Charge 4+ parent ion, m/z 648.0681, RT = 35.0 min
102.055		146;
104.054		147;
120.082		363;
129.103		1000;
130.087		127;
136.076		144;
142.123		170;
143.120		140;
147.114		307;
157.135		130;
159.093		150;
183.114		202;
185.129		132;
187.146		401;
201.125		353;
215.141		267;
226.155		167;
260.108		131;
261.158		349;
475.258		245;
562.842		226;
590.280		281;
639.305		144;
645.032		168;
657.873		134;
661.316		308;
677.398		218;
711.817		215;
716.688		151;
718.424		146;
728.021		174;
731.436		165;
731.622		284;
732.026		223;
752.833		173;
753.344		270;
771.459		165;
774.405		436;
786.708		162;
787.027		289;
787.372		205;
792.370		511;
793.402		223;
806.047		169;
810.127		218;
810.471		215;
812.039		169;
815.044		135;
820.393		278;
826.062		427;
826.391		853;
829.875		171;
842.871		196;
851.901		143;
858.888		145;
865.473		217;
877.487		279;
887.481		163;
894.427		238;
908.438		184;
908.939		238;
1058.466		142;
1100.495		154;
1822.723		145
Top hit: LTNNGLDKGFFMQPTILADVDNK and a calcium ion in place of two protons (+37.947 Da), position not fixed by the fragments
Estimated probability: 0.40
Assigned peaks: 104.054 [imm. M], 120.082 [imm. F], 129.103 [y1-H2O+], 130.087 [y1-NH3+], 147.114 [y1+], 187.146 [a2+], 215.141 [b2+], 261.158 [y2+], 475.258 [y4+], 590.280 [y5+], 661.316 [y6+], 752.833 [b13++], 774.405 [y7+], 792.370 [y21+++], 826.062 [y22+++], 826.391 [y22+++ M+1], 842.871 [b15-H2O++], 851.901 [b15++], 887.481 [y8+], 908.438 [b16++], 908.939 [b16++ M+1]

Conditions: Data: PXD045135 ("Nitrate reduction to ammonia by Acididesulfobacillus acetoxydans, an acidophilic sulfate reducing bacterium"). This one is from Acididesulfobacillus acetoxydans. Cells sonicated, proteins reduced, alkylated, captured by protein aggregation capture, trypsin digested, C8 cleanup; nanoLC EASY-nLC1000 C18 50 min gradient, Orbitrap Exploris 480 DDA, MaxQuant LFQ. Conditions of this sample: strain: DSM 29876; material: cells; medium: anoxic basal medium with glycerol and yeast extract; time: mid-exponential phase; treatment: nitrate as electron acceptor (20 mM nitrate). Digestion enzyme: trypsin. Instrument and fragmentation method: Orbitrap Exploris 480, HCD.